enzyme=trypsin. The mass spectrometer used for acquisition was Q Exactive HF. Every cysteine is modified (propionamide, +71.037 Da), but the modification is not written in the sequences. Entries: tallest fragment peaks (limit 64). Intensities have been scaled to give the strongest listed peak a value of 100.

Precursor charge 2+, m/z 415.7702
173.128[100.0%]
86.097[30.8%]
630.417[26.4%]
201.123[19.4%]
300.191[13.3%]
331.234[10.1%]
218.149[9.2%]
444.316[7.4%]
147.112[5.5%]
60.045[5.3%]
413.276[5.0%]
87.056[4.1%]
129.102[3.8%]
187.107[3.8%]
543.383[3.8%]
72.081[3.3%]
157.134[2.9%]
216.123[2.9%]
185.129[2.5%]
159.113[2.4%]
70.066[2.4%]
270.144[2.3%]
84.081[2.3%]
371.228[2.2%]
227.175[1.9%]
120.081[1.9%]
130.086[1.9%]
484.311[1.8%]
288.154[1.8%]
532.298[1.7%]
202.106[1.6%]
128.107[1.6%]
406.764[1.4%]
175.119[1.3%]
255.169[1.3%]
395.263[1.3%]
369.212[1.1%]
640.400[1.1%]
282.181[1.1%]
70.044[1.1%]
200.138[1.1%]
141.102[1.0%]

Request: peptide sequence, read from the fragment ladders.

The precursor at m/z 415.7702, charge 2+, has a neutral mass of 829.526 Da.

y series, C-terminal end first, starting from the mass of water plus a proton (19.018):
y1 147.112: +128.094 = K
y2 218.149: +71.037 = A
y3 331.234: +113.085 = L/I
y4 444.316: +113.082 = L/I
y5 543.383: +99.067 = V
y6 630.417: +87.034 = S
From the final y ion to the full peptide (MH+): 200.12 = a gap (could be L/I + S, or T + V, in either order)

Starting from a proton (1.007), the b series reads from the N-terminus:
b2 201.123: +200.116 = a gap (could be L/I + S, or T + V, in either order)
b3 288.154: +87.031 = S

Partial sequence: <gap 200.116>SVLLAK. Each L may be isoleucine.

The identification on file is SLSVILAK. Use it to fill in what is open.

Gap 200.116 -> SL (200.116)
The whole peptide comes to 829.527 Da, against 829.526 measured.

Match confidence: 0.99
Ions assigned: 173.13 is a2, 86.10 is Imm-L/I, 630.42 is y6, 201.12 is b2, 300.19 is int. LSV, 331.23 is y3, 218.15 is y2, 444.32 is y4, 147.11 is y1, 60.05 is a1, 413.28 is int. LSVI, 129.10 is y1-H2O, 187.11 is int. SV, 543.38 is y5, 72.08 is Imm-V, 157.13 is int. LA-CO, 185.13 is int. LA, 159.11 is int. SV-CO, 270.14 is b3-H2O, 84.08 is Imm-K-NH3, 227.18 is int. IL, 130.09 is y1-NH3, 288.15 is b3, 406.76 is parent-H2O++, 369.21 is b4-H2O, 282.18 is int. LSV-H2O, 200.14 is y2-H2O